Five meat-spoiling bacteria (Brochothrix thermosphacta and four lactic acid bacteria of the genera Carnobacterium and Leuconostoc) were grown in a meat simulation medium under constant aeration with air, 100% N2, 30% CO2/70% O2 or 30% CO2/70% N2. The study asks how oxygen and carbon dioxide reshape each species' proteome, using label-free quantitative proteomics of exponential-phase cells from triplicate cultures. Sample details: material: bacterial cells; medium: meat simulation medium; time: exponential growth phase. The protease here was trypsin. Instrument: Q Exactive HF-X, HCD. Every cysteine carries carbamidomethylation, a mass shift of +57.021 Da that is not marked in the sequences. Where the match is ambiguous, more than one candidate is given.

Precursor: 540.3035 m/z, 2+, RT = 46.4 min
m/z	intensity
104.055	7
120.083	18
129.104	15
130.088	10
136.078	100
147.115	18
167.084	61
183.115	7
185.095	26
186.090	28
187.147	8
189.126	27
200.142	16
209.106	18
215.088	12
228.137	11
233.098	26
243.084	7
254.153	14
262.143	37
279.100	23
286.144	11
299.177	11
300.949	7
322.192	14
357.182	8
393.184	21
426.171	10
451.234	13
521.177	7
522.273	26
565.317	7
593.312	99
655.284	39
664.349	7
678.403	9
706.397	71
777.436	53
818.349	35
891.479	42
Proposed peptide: AHLEAAIANLG, 99%
PTMs: none
Elemental formula: C47H78N14O15
Calculated monoisotopic mass: 1078.5771 Da
Explained intensity: 42%
Cleavages seen: 8 of 10
Source protein: Glutamate--tRNA ligase (gltX, A0AAW9K4M5)
Neutral mass: 1078.592 Da
Residues the ladder does not order: A1-H2, L10-G11
Ion assignments:
mz,ion
189.126,y_2
209.106,b_2
322.192,b_3
451.234,b_4
522.273,b_5
593.312,b_6
706.397,b_7
777.436,b_8
891.479,b_9
286.144,y_3-NH3
357.182,y_4-NH3
565.317,a_6
678.403,a_7
299.177,int(IAN)